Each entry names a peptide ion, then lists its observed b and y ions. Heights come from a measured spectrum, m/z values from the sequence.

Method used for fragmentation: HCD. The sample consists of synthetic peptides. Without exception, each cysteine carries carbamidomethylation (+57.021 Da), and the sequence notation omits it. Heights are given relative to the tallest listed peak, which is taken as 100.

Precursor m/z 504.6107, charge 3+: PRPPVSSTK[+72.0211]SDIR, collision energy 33
175.119 26 y1
176.111 3 b3++
224.637 12 b4++
254.161 34 b2
274.171 11 b5++
288.203 100 y2
317.687 8 b6++
345.693 4 y5++
351.214 20 b3
361.203 1 b7++
396.217 5 y6++
403.230 9 y3
411.727 1 b8++
448.267 1 b4
490.262 48 y4
511.785 1 b9++
547.335 26 b5
581.309 1 y10++
612.815 1 b11++
629.836 5 y11++
634.367 16 b6
690.378 44 y5
707.886 2 y12++
721.399 8 b7
791.426 26 y6
822.447 7 b8
878.458 17 y7
965.490 25 y8
1022.563 1 b9
1064.558 2 y9
1161.611 1 y10

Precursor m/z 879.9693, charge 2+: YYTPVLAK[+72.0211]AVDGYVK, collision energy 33
147.113 32 y1
246.181 23 y2
327.134 92 b2
409.245 13 y3
428.182 23 b3
466.266 64 y4
476.261 6 y8++
568.322 3 y10++
581.293 36 y5
624.303 3 b5
666.382 19 y12++
680.361 33 y6
716.906 5 y13++
751.398 67 y7
808.424 3 b7
951.515 58 y8
1022.552 84 y9
1135.636 100 y10
1234.704 20 y11
1331.757 97 y12
1432.805 21 y13

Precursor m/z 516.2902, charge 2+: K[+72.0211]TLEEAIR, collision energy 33
175.119 25 y1
288.203 4 y2
302.171 18 b2
359.240 14 y3
415.255 4 b3
488.283 21 y4
617.325 36 y5
730.409 100 y6
831.457 64 y7

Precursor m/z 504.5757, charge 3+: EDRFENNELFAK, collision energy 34
147.113 95 y1
183.113 12 y3++
218.150 91 y2
245.077 7 b2
365.218 100 y3
401.178 11 b3
478.302 65 y4
548.246 8 b4
607.345 22 y5
634.325 13 y10++
677.289 26 b5
683.307 5 b11++
691.839 7 y11++
721.388 20 y6
791.332 31 b6
905.375 17 b7
1034.417 8 b8

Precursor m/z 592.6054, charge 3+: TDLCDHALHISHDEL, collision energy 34
132.102 15 y1
217.082 100 b2
261.145 2 y2
330.166 9 b3
376.171 2 y3
407.163 7 b7++
425.706 6 y7++
490.197 2 b4
513.230 27 y4
532.235 5 b9++
586.296 18 y10++
588.777 3 b10++
600.262 34 y5
643.810 14 y11++
700.822 10 b12++
713.346 18 y6
723.825 30 y12++
742.282 7 b6
758.336 16 b13++
780.367 25 y13++
813.320 13 b7
822.857 3 b14++
837.881 14 y14++
850.405 24 y7
926.404 11 b8
963.489 14 y8
1034.526 16 y9
1063.463 8 b9
1171.585 8 y10
1176.547 3 b10
1263.579 3 b11
1286.612 5 y11

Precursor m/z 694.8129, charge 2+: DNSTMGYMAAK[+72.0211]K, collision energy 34
147.113 24 y1
230.077 73 b2
317.109 15 b3
347.229 68 y2
418.157 3 b4
418.266 47 y3
489.303 47 y4
549.197 2 b5
620.344 48 y5
783.407 33 y6
840.428 100 y7
971.469 55 y8
1072.517 26 y9
1159.549 18 y10

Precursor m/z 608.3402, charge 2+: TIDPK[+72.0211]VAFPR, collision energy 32
175.119 15 y1
215.139 49 b2
272.172 21 y2
295.176 1 y5++
330.166 23 b3
395.235 4 y6++
419.240 14 y3
443.761 75 y7++
490.277 39 y4
501.274 6 y8++
521.284 1 b9++
557.816 1 y9++
589.346 36 y5
627.335 2 b5
726.403 2 b6
789.462 13 y6
797.440 1 b7
886.515 100 y7
944.509 1 b8
1001.541 73 y8
1114.625 1 y9

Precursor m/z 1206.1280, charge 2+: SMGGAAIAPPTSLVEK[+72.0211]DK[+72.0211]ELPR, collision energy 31
175.119 17 y1
272.172 27 y2
385.256 1 y3
404.160 8 b5
475.197 29 b6
514.298 2 y4
588.281 30 b7
659.318 14 b8
714.414 8 y5
756.371 2 b9
828.446 2 y13++
829.441 5 y6
849.424 1 b17++
876.973 100 y14++
912.491 9 y15++
954.471 3 b11
1029.557 1 y7
1070.546 2 b20++
1158.600 7 y8
1162.612 1 y21++
1253.656 1 b14
1257.668 4 y9
1382.698 5 b15
1457.785 3 y11
1558.832 2 y12
1655.885 5 y13
1752.938 54 y14
1823.975 11 y15
1937.059 3 y16

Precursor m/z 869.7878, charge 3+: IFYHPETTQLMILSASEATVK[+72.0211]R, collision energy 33
175.119 52 y1
261.160 10 b2
375.235 15 y2
474.303 14 y3
559.269 32 b9++
561.282 10 b4
575.351 46 y4
615.811 45 b10++
646.388 64 y5
681.332 14 b11++
775.431 47 y6
862.463 100 y7
933.500 46 y8
1020.532 99 y9
1117.531 70 b9
1133.616 46 y10
1230.615 75 b10
1246.700 24 y11
1361.656 69 b11
1474.740 18 b12

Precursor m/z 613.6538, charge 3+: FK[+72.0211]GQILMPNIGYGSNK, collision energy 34
147.113 27 y1
261.156 33 y2
267.140 4 b4++
348.188 27 y3
348.192 27 b2
405.209 29 y4
405.213 29 b3
475.241 33 y9++
533.272 36 b4
540.761 3 y10++
568.273 12 y5
625.294 67 y6
636.344 8 b11++
646.356 52 b5
738.378 30 y7
759.440 25 b6
852.421 34 y8
890.480 8 b7
949.474 100 y9
1080.514 11 y10

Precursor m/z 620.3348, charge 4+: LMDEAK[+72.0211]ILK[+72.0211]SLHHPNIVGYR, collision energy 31
175.119 37 y1
245.132 29 b2
338.182 3 y2
360.159 17 b3
380.681 6 b6++
395.204 20 y3
409.730 23 y7++
478.259 25 y8++
489.201 6 b4
494.272 17 y4
498.272 2 y12+++
535.967 6 y13+++
546.789 23 y9++
560.238 7 b5
573.662 2 y14+++
603.331 25 y10++
607.356 13 y5
637.339 3 b10++
640.367 15 y15+++
646.847 47 y11++
664.046 10 y16+++
707.060 3 y17+++
721.399 5 y6
745.402 22 y18+++
746.905 65 y12++
760.355 19 b6
789.083 8 y19+++
803.447 91 y13++
818.452 76 y7
859.989 100 y14++
873.439 6 b7
879.466 1 b14++
955.511 33 y8
960.047 30 y15++
986.523 1 b8
995.565 15 y16++
1060.087 2 y17++
1092.570 14 y9
1117.600 5 y18++
1205.654 1 y10
1292.686 8 y11

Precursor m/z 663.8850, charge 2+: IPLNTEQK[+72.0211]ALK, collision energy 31
147.113 41 y1
211.144 65 b2
260.197 26 y2
324.228 7 b3
331.234 9 y3
438.271 10 b4
445.253 1 y7++
498.772 3 b8++
502.275 4 y8++
531.350 6 y4
534.290 1 b9++
539.319 2 b5
558.817 2 y9++
607.343 100 y10++
659.409 12 y5
668.361 2 b6
788.451 21 y6
796.420 2 b7
889.499 30 y7
1003.542 75 y8
1067.573 7 b9
1116.626 43 y9
1180.657 1 b10
1213.679 23 y10

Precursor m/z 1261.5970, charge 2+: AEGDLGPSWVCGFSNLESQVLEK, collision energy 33
147.113 28 y1
201.087 16 b2
276.155 27 y2
373.135 38 b4
389.239 53 y3
486.219 17 b5
488.308 33 y4
543.241 16 b6
616.366 19 y5
703.398 67 y6
832.441 41 y7
945.525 20 y8
1146.600 34 y10
1350.690 52 y12
1510.721 100 y13
1609.789 59 y14
1795.868 21 y15

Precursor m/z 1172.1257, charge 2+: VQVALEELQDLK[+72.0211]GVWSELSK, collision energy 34
147.113 8 y1
228.134 100 b2
234.145 26 y2
327.203 41 b3
347.229 17 y3
398.240 23 b4
476.271 14 y4
511.324 8 b5
563.304 34 y5
640.366 9 b6
749.383 64 y6
769.409 12 b7
848.451 11 y7
882.493 6 b8
905.473 56 y8
1058.562 4 y18++
1105.589 27 y9
1218.673 14 y10
1333.700 19 y11
1461.758 13 y12
1574.842 11 y13
1703.885 8 y14
1832.928 5 y15